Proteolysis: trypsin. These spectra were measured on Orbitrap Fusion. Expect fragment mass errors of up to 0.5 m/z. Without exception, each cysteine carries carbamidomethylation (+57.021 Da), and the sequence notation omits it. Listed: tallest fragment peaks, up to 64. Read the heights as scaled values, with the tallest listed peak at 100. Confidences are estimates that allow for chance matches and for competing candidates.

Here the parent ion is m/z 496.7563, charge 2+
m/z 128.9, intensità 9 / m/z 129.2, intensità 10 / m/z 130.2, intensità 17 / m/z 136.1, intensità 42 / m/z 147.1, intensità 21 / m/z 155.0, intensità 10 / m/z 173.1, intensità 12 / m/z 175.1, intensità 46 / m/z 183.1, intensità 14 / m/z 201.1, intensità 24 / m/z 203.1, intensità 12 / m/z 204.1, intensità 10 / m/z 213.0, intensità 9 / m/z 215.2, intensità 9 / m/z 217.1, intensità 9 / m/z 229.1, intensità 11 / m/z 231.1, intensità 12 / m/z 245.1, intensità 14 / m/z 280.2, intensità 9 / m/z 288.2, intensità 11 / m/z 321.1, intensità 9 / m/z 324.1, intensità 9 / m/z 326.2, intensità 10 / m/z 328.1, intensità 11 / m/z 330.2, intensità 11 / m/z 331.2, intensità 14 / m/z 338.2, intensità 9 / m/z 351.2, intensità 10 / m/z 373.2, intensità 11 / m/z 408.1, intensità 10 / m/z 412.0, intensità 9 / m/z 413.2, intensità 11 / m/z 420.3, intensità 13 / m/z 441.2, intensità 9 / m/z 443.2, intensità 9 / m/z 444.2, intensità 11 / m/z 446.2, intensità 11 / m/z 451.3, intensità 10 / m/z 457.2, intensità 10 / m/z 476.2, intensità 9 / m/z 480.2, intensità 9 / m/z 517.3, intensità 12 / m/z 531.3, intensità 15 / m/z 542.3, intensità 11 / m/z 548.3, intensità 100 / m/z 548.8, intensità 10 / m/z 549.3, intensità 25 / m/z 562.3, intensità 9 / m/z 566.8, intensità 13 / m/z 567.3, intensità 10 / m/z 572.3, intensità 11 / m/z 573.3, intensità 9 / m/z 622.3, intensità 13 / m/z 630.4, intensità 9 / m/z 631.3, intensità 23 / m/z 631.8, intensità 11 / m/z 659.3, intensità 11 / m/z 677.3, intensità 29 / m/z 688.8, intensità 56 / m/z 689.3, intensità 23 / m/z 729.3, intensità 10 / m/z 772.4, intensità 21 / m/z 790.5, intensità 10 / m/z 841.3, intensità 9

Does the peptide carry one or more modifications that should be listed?
No.

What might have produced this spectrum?
1. DSIEPLYR [0.99]

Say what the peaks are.
338.2 [y2], 451.3 [y3], 548.3 [y4], 677.3 [y5], 790.5 [y6], 203.1 [b2], 542.3 [b5], 288.2 [a3], 175.1 [y1 or a2], 136.1 [Imm-Y]